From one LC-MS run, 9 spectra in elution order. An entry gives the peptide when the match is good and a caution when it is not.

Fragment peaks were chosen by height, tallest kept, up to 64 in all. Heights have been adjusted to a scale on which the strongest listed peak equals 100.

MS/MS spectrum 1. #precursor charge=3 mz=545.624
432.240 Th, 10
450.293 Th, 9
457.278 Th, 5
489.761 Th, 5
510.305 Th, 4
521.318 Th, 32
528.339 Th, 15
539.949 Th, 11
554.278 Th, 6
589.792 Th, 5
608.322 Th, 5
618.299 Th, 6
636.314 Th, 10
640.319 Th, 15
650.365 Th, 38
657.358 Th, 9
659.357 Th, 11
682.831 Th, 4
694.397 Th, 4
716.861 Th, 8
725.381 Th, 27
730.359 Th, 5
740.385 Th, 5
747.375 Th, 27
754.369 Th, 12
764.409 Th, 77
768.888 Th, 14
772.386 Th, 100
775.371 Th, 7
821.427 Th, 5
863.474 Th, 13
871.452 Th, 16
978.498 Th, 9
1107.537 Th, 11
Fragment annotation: 521.32 y4; 650.37 y5; 764.41 y6; 863.47 y7; 432.24 y7^2+; 978.50 y8; 489.76 y8^2+; 1107.54 y9; 554.28 y9^2+; 589.79 y10^2+; 640.32 y11^2+; 725.38 y13^2+; 457.28 b4; 657.36 b6; 772.39 b7; 871.45 b8; 747.38 y6-17; 716.86 y13-17^2+; 510.31 b5-18; 754.37 b7-18; 539.95 parent-17^3+
Assignment: [Carbamidomethyl]-KGLTAEDVNEAFRK [low]; else K[Carbamidomethyl]GLTAEDVNEAFRK [very low]
The peaks do not settle the modification site.

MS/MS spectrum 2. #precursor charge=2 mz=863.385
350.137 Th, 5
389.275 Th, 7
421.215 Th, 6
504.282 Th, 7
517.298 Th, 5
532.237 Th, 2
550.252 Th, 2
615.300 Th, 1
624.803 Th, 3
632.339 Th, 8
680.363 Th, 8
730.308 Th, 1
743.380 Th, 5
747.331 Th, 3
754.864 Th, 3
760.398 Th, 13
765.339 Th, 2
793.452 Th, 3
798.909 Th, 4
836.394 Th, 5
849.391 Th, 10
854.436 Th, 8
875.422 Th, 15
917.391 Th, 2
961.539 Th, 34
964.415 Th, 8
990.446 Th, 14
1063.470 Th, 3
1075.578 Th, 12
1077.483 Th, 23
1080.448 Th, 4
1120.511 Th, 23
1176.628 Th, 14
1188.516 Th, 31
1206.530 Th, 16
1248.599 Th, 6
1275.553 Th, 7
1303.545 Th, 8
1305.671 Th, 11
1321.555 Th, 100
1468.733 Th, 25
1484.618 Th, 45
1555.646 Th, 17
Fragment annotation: 504.28 y4; 632.34 y5; 760.40 y6; 875.42 y7; 990.45 y8; 1077.48 y9; 1206.53 y10; 1321.56 y11; 1484.62 y12; 1555.65 y13; 743.38 y6-17; 1188.52 y10-18; 1303.55 y11-18; 350.14 int. AYD
Assignment: GLAYDT[Formyl]SDDQQDITR [high]
Mods: formylation on T6
Elemental formula: C70H108N20O31
Order not shown by the fragments: G1-L2, D12-R15

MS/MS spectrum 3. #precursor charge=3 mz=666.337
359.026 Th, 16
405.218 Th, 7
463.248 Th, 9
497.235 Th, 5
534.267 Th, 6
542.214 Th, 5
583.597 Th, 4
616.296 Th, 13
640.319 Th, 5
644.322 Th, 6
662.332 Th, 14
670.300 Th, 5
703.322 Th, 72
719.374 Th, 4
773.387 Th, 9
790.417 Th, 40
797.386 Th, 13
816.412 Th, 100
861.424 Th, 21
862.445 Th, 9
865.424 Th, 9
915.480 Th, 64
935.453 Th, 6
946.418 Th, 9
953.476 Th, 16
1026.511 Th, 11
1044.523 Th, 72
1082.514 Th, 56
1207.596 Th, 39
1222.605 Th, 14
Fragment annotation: 616.30 y5; 703.32 y6; 816.41 y7; 915.48 y8; 1044.52 y9; 1207.60 y10; 861.42 y15^2+; 405.22 b3; 719.37 b6; 790.42 b7; 953.48 b8; 1082.51 b9; 797.39 b14^2+; 1026.51 y9-18; 773.39 b7-17; 935.45 b8-18
Assignment: FKEISNAYEVLSD[Dehydrated]DEKK [very low]; else FKEISNAYEVLSDD[Dehydrated]EKK [very low]; else FKEISNAYEVLSDDE[Dehydrated]KK [very low]
The peaks do not settle the modification site.

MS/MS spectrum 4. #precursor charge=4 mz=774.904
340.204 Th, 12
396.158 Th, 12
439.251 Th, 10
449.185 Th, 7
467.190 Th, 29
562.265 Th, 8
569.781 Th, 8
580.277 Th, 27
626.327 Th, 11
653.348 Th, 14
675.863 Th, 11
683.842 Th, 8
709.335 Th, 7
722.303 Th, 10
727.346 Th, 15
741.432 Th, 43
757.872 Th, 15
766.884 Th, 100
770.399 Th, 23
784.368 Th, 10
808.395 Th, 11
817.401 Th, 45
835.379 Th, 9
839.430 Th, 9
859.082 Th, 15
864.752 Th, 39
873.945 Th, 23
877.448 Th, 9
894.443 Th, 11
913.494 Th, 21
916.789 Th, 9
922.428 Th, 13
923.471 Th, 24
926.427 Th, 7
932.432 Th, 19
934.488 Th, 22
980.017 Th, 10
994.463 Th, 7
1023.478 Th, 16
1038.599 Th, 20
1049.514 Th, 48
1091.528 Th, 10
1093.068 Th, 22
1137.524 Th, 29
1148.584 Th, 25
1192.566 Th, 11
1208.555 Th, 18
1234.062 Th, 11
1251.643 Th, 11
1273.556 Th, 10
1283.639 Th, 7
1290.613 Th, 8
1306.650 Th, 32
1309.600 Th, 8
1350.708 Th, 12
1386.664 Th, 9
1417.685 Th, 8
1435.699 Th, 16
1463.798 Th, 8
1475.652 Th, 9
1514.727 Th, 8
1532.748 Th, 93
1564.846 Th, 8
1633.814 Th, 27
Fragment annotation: 934.49 y8; 1049.51 y9; 1148.58 y10; 1306.65 y12; 1435.70 y13; 1532.75 y14; 766.88 y14^2+; 1633.81 y15; 817.40 y15^2+; 873.95 y16^2+; 923.47 y17^2+; 980.02 y18^2+; 1093.07 y20^2+; 396.16 b3; 467.19 b4; 580.28 b5; 727.35 b6; 784.37 b7; 569.78 b10^2+; 1251.64 b11; 626.33 b11^2+; 1350.71 b12; 675.86 b12^2+; 1463.80 b13; 1564.85 b14; 1417.69 y13-18; 1514.73 y14-18; 757.87 y14-18^2+; 808.40 y15-18^2+; 449.19 b4-18; 562.27 b5-18; 709.34 b6-18; 894.44 b8-18; 770.40 parent-18^4+
Assignment: [Formyl]-HTEALFGKPEIVITPEGTVDSSKDEQIK [low]; else HT[Formyl]EALFGKPEIVITPEGTVDSSKDEQIK [low]
The peaks do not settle the modification site.

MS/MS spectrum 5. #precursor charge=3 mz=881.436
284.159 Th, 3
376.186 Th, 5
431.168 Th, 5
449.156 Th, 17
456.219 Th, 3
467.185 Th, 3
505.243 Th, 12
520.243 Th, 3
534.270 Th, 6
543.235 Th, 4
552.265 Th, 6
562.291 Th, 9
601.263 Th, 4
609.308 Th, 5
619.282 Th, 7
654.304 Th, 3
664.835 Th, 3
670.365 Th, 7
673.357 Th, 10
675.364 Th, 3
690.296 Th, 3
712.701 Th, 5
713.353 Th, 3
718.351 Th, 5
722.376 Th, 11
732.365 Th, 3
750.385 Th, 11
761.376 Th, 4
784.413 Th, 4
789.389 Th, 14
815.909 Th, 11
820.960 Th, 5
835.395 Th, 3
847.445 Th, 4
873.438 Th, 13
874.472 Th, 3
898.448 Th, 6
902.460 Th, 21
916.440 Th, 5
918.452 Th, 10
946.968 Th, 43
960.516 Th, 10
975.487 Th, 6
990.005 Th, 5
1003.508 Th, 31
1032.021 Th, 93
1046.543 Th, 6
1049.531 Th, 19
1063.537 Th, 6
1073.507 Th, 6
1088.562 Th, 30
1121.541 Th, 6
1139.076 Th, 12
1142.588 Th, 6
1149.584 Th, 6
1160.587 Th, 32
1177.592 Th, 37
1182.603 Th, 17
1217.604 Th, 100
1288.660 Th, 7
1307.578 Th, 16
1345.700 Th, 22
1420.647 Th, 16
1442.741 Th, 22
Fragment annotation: 376.19 y3; 562.29 y5; 675.36 y6; 847.45 y8; 1217.60 y12; 609.31 y12^2+; 1345.70 y13; 673.36 y13^2+; 815.91 y16^2+; 873.44 y17^2+; 946.97 y18^2+; 1003.51 y19^2+; 1032.02 y20^2+; 1088.56 y21^2+; 1139.08 y22^2+; 1182.60 y23^2+; 467.19 b4; 713.35 b13^2+; 552.27 y11-17^2+; 664.84 y13-17^2+; 619.28 b6-18; 732.37 b7-18
Assignment: YDSTLGIFDADVKPSGETAISVD[Carbamidomethyl]GK [low]; else YDSTLGIFDADVKPSGETAISVDGK[Carbamidomethyl] [very low]
The peaks do not settle the modification site.

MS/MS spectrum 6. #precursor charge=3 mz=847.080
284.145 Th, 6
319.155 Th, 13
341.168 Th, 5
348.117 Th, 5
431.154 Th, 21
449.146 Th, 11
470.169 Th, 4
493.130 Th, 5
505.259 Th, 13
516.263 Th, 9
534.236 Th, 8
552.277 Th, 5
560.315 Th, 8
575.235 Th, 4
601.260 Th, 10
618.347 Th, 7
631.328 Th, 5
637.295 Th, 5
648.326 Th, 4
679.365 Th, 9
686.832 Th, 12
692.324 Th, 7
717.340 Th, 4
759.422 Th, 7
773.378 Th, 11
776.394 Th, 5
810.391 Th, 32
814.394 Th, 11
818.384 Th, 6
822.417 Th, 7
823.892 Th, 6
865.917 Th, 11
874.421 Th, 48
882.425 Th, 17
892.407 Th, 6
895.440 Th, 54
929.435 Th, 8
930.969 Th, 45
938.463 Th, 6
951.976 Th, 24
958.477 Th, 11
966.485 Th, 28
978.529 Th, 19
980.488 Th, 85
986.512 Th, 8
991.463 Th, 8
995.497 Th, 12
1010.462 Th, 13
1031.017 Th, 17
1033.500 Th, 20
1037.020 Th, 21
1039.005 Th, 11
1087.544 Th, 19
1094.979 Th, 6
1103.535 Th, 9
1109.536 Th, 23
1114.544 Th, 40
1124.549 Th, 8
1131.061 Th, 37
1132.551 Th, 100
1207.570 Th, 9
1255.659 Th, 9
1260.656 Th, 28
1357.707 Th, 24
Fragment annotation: 319.16 y3; 505.26 y5; 618.35 y6; 1132.55 y12; 1260.66 y13; 773.38 y16^2+; 895.44 y18^2+; 951.98 y19^2+; 980.49 y20^2+; 1037.02 y21^2+; 1087.54 y22^2+; 1131.06 y23^2+; 637.30 b6; 882.43 b17^2+; 874.42 y9-17; 1114.54 y12-18; 348.12 b3-18; 431.15 int. FD[Dehydrated]AD
Assignment: YDSTLGIFD[Dehydrated]ADVKPSGDSALSVDGK [low]; else YDSTLGIFDAD[Dehydrated]VKPSGDSALSVDGK [very low]
The peaks do not settle the modification site.

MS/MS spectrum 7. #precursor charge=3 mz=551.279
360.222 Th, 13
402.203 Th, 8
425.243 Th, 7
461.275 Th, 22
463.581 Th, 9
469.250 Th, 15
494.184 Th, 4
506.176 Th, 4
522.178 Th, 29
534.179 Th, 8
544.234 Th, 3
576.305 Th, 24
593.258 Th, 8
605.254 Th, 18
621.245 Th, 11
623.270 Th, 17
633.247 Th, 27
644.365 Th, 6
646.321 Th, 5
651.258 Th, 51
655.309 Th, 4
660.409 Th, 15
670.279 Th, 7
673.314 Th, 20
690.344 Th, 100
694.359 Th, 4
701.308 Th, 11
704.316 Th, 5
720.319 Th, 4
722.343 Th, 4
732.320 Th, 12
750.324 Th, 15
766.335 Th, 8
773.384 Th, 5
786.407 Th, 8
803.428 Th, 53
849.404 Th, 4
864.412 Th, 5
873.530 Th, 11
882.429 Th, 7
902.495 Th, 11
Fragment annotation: 360.22 y4; 461.28 y5; 576.31 y6; 690.34 y7; 803.43 y8; 902.50 y9; 651.26 b6; 750.32 b7; 849.40 b8; 673.31 y7-17; 786.41 y8-17; 534.18 b5-18; 633.25 b6-18; 732.32 b7-18; 425.24 int. PLDV
Assignment: DSPLDVVVINDTGGVK and an aluminium ion in place of three protons (+23.958 Da), position not fixed by the fragments [low]

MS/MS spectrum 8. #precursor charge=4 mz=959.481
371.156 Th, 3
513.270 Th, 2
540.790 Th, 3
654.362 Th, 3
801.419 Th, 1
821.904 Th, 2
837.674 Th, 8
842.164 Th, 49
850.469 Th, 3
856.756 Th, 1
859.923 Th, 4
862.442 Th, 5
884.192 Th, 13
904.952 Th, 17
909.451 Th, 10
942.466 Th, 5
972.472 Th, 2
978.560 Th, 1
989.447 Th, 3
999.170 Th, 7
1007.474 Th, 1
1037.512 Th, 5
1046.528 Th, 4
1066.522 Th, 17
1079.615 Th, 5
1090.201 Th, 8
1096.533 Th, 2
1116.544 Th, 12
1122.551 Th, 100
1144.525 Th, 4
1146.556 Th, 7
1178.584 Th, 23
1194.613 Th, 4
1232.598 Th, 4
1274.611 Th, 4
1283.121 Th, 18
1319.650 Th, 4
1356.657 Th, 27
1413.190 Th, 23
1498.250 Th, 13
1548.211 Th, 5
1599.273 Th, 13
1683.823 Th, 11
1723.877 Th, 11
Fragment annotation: 850.47 y7; 978.56 y8; 1079.62 y9; 654.36 y11^2+; 1723.88 y15; 862.44 y15^2+; 1046.53 y18^2+; 1232.60 y21^2+; 1283.12 y22^2+; 1356.66 y23^2+; 1413.19 y24^2+; 942.47 y24^3+; 1498.25 y26^2+; 999.17 y26^3+; 1037.51 y27^3+; 1599.27 y28^2+; 1066.52 y28^3+; 1090.20 y29^3+; 1122.55 y30^3+; 1178.58 y32^3+; 884.19 y32^4+; 909.45 y33^4+; 1274.61 y22-17^2+; 371.16 int. PASD
Assignment: ISTPAPASDGLLFTEQDRPN[Deamidated]GQAC[Carbamidomethyl]LDTKEFNILSK [very high]
Mods: deamidation on N20 and carbamidomethylation on C24
Elemental formula: C166H264N44O58S
Protein: Bifunctional nuclease 1 (BBD1, Q9FWS6)
Organism: Arabidopsis thaliana
Order not shown by the fragments: I1-S2, P4-A5, G10-L11, E15-D17, R18-N20, G21-C24, L25-D26, E29-K35

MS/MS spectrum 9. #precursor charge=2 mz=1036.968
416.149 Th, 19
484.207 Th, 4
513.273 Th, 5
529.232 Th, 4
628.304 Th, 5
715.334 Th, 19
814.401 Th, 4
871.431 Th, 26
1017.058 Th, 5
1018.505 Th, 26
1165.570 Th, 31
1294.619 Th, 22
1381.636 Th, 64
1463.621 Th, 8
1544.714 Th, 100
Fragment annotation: 513.27 y5; 628.30 y6; 715.33 y7; 814.40 y8; 871.43 y9; 1018.51 y10; 1165.57 y11; 1294.62 y12; 1381.64 y13; 1544.71 y14; 416.15 b4; 529.23 b5
Assignment: NADDIYSEFFGVSS[Formyl]PSGPR [moderate]; else NADDIYSEFFGVSSPS[Formyl]GPR [very low]; else NADDIYSEFFGVS[Formyl]SPSGPR [very low]
The peaks do not settle the modification site.

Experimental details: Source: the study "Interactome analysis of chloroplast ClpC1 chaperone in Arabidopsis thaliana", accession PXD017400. The sample was taken from Arabidopsis thaliana. In vivo substrate trapping of the chloroplast chaperone CLPC1 in Arabidopsis thaliana. Rosette leaf extracts from plants expressing STREPII-tagged CLPC1 wild type or a Walker B trap mutant were affinity purified and analysed by gel-slice LC-MS/MS to find enriched interactors. Recorded for this sample: material: rosette leaf, StrepTactin affinity eluate. Cleavage enzyme: trypsin. Run on Q Exactive.